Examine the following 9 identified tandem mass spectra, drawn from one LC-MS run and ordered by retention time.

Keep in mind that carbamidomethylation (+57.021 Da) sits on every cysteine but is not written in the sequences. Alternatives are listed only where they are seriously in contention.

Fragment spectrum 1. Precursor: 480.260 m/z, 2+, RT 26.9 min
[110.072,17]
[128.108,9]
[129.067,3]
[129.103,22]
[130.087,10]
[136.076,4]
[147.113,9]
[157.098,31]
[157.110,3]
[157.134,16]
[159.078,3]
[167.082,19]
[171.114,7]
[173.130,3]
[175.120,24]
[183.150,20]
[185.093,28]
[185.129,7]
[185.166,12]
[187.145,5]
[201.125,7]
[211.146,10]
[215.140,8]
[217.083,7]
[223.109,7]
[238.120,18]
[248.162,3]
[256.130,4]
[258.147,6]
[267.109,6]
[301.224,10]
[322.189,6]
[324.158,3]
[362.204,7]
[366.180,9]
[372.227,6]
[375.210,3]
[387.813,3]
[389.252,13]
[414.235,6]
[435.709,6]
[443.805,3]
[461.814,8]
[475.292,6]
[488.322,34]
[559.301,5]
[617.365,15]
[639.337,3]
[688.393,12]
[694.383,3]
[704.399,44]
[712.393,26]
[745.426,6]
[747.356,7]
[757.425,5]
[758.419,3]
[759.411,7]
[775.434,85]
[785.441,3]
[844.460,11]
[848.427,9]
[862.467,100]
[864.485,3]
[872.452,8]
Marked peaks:
157.10: a2
157.11: y1-H2O
159.08: int SA
167.08: b2-H2O
175.12: y1
185.09: b2
187.15: int LT-CO
215.14: int LT
217.08: int SE
238.12: b3-H2O
256.13: b3
372.23: y3-NH3
389.25: y3
488.32: y4
617.37: y5
704.40: y6
757.43: y7-H2O
775.43: y7
844.46: y8-H2O
862.47: y8
Best match: PSASEVLTR (90%)
PTMs: none
Cleavages seen: 7 of 8
Species: Homo sapiens
Observed mass: 958.505 Da

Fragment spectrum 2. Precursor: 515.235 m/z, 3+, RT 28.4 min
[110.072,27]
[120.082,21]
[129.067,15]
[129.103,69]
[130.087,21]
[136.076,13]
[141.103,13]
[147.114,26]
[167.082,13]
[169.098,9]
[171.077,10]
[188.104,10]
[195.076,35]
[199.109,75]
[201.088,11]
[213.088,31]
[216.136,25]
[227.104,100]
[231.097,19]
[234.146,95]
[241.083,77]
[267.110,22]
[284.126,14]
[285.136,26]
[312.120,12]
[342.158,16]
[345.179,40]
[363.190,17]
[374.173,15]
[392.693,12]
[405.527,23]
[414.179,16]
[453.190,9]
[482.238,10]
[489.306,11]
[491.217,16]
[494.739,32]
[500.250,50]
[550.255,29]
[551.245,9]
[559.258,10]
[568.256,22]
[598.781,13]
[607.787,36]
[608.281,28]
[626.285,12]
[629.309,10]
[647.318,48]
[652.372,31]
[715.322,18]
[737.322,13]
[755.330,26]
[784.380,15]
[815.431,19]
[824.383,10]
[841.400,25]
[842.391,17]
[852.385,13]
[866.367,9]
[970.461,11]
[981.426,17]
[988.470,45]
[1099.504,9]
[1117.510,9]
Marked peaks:
110.07: imm H
120.08: imm F
129.10: y1-H2O
130.09: y1-NH3
141.10: int AP-CO
147.11: y1
169.10: int AP
199.11: int PE-CO
201.09: int EA
216.14: y2-H2O
227.10: int PE
231.10: a2
234.15: y2
241.08: b2-H2O
267.11: int HE
285.14: int HF
312.12: b3-H2O
342.16: int FGH
345.18: y3-H2O
363.19: y3
374.17: int PEF
392.69: y6(2+)
405.53: y10(3+)
414.18: int FHE
482.24: y4-H2O
494.74: y8(2+)
500.25: y4
550.26: y9-H2O(2+)
559.26: y9(2+)
568.26: int PEFGH
598.78: y10-H2O(2+)
607.79: y10(2+)
629.31: y5-H2O
647.32: y5
715.32: int PEFGHF
784.38: y6
841.40: y7
970.46: y8-H2O
988.47: y8
1099.50: y9-H2O
1117.51: y9
Best match: Q(deam)EAPEFGHFHESK (99%)
PTMs: deamidation on Q1
Cleavages seen: 10 of 12
Species: Homo sapiens
Observed mass: 1542.683 Da

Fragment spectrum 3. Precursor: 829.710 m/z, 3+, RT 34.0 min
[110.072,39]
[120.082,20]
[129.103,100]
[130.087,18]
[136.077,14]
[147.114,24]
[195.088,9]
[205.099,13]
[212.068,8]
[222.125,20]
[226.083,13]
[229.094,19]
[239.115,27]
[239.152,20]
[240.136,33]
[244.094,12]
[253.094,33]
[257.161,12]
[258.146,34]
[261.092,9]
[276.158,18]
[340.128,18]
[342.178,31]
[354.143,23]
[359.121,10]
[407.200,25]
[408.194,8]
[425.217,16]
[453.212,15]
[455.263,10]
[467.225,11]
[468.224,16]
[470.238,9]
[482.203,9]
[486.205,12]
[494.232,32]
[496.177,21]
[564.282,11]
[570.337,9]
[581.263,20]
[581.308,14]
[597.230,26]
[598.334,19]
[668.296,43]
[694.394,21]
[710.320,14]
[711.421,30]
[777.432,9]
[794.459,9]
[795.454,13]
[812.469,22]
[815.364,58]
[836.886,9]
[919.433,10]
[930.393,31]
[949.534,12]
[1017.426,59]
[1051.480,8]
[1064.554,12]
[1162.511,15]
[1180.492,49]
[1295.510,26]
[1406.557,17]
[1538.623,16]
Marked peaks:
110.07: imm H
120.08: imm F
129.10: y1-H2O
130.09: y1-NH3
136.08: imm Y
147.11: y1
229.09: int NN
239.12: int TH
239.15: b2-H2O
240.14: b2-NH3
244.09: int DQ
253.09: int HD
257.16: b2
258.15: y2-H2O
261.09: int ME
276.16: y2
342.18: int NNI
354.14: int THD
359.12: int DQD
407.20: y3
455.26: int NNII
467.23: int ITHD
468.22: b4-NH3
470.24: int QNNI
482.20: int THDQ
494.23: y4
570.34: a5
581.26: y5
581.31: b5-NH3
598.33: b5
668.30: y6
694.39: b6-NH3
711.42: b6
794.46: b7-H2O
812.47: b7
815.36: y7
836.89: b14(2+)
930.39: y8
949.53: b8
1017.43: y9
1064.55: b9
1180.49: y10
1295.51: y11
1406.56: y12-NH3
Best match: KQNNIITHDQDYSN(deam)FSSSMEK (99%)
PTMs: deamidation on N14
Cleavages seen: 17 of 20
Species: Homo sapiens
Observed mass: 2486.108 Da

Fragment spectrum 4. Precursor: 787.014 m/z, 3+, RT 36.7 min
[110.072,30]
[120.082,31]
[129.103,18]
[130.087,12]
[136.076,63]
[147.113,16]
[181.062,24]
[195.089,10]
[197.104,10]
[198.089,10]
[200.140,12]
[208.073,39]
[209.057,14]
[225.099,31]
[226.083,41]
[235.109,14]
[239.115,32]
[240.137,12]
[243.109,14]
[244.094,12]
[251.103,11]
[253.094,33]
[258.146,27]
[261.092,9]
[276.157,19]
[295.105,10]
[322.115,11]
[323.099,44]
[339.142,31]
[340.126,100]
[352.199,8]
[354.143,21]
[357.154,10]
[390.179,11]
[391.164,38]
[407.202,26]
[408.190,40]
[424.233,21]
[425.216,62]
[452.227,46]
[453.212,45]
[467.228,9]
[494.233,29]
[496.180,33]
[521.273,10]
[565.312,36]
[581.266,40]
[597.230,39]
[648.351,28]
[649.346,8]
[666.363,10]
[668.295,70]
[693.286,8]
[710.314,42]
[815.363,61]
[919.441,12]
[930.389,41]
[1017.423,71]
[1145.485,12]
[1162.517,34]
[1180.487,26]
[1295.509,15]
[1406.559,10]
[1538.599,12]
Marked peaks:
110.07: imm H
120.08: imm F
129.10: y1-H2O
130.09: y1-NH3
136.08: imm Y
147.11: y1
225.10: b2-H2O
226.08: b2-NH3
235.11: int FS
239.12: int TH
243.11: b2
244.09: int DQ
251.10: int YS
253.09: int HD
258.15: y2-H2O
261.09: int ME
276.16: y2
339.14: b3-H2O
340.13: b3-NH3
352.20: int ITH
354.14: int THD
357.15: b3
407.20: y3
408.19: y7(2+)
452.23: b4-H2O
453.21: b4-NH3
467.23: int ITHD
494.23: y4
496.18: int HDQD
565.31: b5-H2O
581.27: y5
666.36: b6-H2O
668.30: y6
815.36: y7
919.44: b8-NH3
930.39: y8
1017.42: y9
1162.52: b10-NH3
1180.49: y10
1295.51: y11
1406.56: y12-NH3
1538.60: y13
Best match: QNNIITHDQDYSN(deam)FSSSMEK (99%)
PTMs: deamidation on N13
Cleavages seen: 14 of 19
Species: Homo sapiens
Observed mass: 2358.020 Da

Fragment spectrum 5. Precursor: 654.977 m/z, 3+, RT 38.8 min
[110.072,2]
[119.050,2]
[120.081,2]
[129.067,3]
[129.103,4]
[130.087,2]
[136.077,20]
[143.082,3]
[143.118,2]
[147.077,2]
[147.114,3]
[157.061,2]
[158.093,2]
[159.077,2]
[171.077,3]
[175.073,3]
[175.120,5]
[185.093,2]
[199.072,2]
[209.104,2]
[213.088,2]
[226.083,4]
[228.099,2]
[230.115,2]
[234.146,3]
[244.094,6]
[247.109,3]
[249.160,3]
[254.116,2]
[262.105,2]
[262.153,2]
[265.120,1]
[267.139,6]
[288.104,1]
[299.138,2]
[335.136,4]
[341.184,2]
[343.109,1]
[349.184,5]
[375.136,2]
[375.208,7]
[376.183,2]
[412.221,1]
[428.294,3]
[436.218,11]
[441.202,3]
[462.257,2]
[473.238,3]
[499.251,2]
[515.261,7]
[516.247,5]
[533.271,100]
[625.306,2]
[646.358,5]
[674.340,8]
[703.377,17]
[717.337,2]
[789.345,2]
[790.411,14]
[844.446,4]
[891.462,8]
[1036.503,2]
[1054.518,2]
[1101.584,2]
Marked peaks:
129.07: int GA
136.08: imm Y
147.08: a2
157.06: b2-H2O
158.09: y1-NH3
159.08: int TG
175.07: b2
175.12: y1
185.09: int PS
230.12: int TGA
244.09: b3-H2O
247.11: int YT-H2O
262.11: b3
262.15: y2
265.12: int YT
267.14: y5(2+)
349.18: y3
375.14: b4-H2O
436.22: y4
515.26: y5-H2O
516.25: y5-NH3
533.27: y5
646.36: y6
703.38: y7
790.41: y8
891.46: y9
1036.50: y10-H2O
1054.52: y10
Best match: SSSMSSLTGAYTSGIPSSSR (99%)
PTMs: none
Cleavages seen: 12 of 19
Species: Homo sapiens
Observed mass: 1961.909 Da

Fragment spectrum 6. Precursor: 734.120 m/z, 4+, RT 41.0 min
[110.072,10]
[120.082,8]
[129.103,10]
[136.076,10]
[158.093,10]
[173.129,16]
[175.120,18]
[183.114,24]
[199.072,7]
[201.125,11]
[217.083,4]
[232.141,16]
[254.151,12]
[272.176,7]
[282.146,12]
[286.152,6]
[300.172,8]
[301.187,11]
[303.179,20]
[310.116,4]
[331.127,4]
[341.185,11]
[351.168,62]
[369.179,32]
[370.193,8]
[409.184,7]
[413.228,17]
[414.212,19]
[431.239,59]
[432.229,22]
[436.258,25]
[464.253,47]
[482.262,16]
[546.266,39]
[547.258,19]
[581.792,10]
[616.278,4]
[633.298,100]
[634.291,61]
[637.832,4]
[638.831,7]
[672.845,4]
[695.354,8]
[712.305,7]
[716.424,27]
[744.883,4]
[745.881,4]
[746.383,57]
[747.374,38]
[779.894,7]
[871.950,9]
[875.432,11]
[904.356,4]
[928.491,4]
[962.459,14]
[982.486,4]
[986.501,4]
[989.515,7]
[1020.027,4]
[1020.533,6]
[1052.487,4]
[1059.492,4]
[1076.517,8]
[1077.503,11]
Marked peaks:
110.07: imm H
158.09: a2
173.13: int LS-CO
175.12: y1
183.11: int LS-H2O
199.07: int SE-H2O
201.13: int LS
217.08: int SE
232.14: y2
282.15: b3-NH3
286.15: y3-NH3
303.18: y3
331.13: int NSE
369.18: b4-NH3
413.23: y4-H2O
414.21: y4-NH3
431.24: y4
482.26: b5-NH3
546.27: y5
616.28: y6-NH3
633.30: y6
746.38: y7
747.37: y14-NH3(2+)
875.43: y8
962.46: y9
Best match: QGLSLVNGHVGHSHHLALNSELSDQAGR (90%)
PTMs: none
Cleavages seen: 9 of 27
Species: Homo sapiens
Observed mass: 2932.451 Da

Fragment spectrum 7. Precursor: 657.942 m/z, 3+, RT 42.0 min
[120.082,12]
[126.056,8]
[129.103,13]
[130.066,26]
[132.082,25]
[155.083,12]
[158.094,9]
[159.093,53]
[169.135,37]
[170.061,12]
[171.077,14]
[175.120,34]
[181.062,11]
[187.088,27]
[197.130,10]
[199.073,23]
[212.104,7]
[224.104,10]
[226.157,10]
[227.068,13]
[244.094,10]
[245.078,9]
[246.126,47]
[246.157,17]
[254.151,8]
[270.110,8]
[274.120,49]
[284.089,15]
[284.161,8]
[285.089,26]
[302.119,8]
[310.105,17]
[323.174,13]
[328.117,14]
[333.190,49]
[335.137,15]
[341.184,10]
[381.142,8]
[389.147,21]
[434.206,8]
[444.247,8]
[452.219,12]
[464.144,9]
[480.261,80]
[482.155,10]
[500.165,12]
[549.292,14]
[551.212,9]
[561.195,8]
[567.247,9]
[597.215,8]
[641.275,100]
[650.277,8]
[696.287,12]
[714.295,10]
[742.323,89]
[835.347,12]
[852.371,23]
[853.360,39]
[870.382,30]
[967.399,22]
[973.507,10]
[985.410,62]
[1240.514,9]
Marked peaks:
120.08: imm F
158.09: y1-NH3
159.09: imm W
175.12: y1
199.07: b2-H2O
246.16: y2
254.15: int GPV
270.11: int DGP
284.16: int PVS
328.12: b3-H2O
333.19: y3
341.18: int GPVS
389.15: int SWD
480.26: y4
500.17: b5-H2O
597.22: b6-H2O
696.29: b7-H2O
714.30: b7
852.37: y7-H2O
853.36: y7-NH3
870.38: y7
967.40: y8-H2O
985.41: y8
1240.51: y10-H2O
Best match: ESEDGPVSWDQ(deam)TCFSAR (90%)
PTMs: deamidation on Q11
Cleavages seen: 7 of 16
Species: Homo sapiens
Observed mass: 1970.804 Da

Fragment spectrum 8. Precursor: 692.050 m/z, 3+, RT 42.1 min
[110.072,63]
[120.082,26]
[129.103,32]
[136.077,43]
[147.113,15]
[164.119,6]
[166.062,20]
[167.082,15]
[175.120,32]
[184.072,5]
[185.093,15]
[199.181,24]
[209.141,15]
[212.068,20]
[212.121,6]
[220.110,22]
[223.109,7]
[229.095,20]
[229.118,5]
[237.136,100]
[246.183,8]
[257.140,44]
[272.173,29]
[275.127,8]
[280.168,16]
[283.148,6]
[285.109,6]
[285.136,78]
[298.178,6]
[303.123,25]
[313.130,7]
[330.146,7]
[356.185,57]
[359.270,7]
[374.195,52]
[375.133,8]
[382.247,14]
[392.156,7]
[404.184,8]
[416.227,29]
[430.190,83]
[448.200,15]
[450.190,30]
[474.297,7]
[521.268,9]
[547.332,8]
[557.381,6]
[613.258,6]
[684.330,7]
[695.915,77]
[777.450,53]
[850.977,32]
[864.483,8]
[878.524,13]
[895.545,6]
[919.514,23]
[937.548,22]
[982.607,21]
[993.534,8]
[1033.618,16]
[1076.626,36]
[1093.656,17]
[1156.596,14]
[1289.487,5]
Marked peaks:
110.07: imm H
120.08: imm F
136.08: imm Y
167.08: int PS-H2O
175.12: y1
185.09: int PS
209.14: a2
237.14: b2
257.14: int HF-CO
275.13: int HH
280.17: int PSL-H2O
285.14: int HF
298.18: int PSL
356.19: b3-H2O
374.20: b3
416.23: y4
448.20: int HFY
521.27: b4
547.33: y10(2+)
684.33: b5
695.92: y13(2+)
777.45: y14(2+)
850.98: y15(2+)
878.52: y8-NH3
895.55: y8
919.51: y16(2+)
1076.63: y10-NH3
1093.66: y10
Best match: VHHFYPSLPTPLLRPSGR (90%)
PTMs: none
Cleavages seen: 8 of 17
Species: Homo sapiens
Observed mass: 2073.128 Da

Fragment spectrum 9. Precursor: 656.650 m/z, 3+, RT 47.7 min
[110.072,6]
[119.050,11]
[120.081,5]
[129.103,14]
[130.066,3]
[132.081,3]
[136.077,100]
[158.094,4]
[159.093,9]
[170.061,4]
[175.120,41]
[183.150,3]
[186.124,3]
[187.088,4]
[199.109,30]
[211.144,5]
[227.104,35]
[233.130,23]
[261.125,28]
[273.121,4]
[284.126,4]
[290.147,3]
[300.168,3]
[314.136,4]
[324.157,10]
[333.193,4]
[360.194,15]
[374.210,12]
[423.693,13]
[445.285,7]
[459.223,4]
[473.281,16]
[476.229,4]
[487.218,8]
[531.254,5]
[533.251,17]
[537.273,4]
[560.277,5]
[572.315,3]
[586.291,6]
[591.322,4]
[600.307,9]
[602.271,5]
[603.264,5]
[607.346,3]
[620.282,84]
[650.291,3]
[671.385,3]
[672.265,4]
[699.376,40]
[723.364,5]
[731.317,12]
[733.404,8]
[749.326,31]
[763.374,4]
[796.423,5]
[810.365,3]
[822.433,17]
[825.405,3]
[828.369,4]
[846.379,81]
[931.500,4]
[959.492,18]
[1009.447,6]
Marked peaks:
136.08: imm Y
158.09: y1-NH3
159.09: imm W
175.12: y1
183.15: a2
199.11: int PE-CO
211.14: b2
227.10: int PE
233.13: int PY-CO
261.13: int PY
273.12: y2-NH3
290.15: y2
314.14: int PES
324.16: int PEP
360.19: int PYV
374.21: b3
423.69: y7(2+)
445.29: a4
473.28: b4
476.23: y3
487.22: int PEPY
533.25: y4
586.29: int PYVPE
602.27: y5-H2O
620.28: y5
671.39: a6
672.27: int PESGWD
699.38: b6
731.32: y6-H2O
749.33: y6
796.42: b7
828.37: y7-H2O
846.38: y7
931.50: a8
959.49: b8
1009.45: y8
Best match: LPYVPEPYYPESGWDR (99%)
PTMs: none
Cleavages seen: 13 of 15
Species: Homo sapiens
Observed mass: 1966.928 Da

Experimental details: Biological source: Homo sapiens. Enzymatic digestion was performed using trypsin. MS2 fragmentation method: HCD.